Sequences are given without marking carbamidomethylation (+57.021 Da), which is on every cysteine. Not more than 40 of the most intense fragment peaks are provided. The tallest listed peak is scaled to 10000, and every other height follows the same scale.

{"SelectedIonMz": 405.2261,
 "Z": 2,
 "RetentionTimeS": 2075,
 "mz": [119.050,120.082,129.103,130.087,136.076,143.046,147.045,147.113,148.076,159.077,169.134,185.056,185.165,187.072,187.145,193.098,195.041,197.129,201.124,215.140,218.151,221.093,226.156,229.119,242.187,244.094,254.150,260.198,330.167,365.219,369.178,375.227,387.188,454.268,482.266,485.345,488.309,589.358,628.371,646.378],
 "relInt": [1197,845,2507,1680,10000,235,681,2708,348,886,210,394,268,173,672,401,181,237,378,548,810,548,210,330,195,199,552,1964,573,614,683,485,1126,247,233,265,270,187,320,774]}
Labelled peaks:
147.11	y1
260.20	y2
375.23	y3
488.31	y4
589.36	y5
646.38	y6
221.09	b2
129.10	y1-H2O
130.09	y1-NH3
242.19	y2-H2O
628.37	y6-H2O
193.10	a2
159.08	GT internal
187.15	TL-CO internal
197.13	TL-H2O internal
201.12	LD-CO internal
215.14	TL internal
229.12	LD internal
330.17	TLD internal
387.19	GTLD internal
136.08	immonium Y
Best hit: YGTLDIK
Confidence: confident
Runners-up: none found
PTMs: none | Formula: C37H60N8O12 | Error: +5.6 ppm | Explained intensity: 76% | Cleavages seen: 6 of 6 | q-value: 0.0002 | Protein: ABC transporter ATP-binding protein (yufO, A0A0B7GZ56) | Residues whose order the peaks leave open: none

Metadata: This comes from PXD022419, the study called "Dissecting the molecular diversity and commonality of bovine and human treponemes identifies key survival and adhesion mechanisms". Sample conditions: material: cell pellet. The enzyme used for digestion was trypsin. Measured on Q Exactive.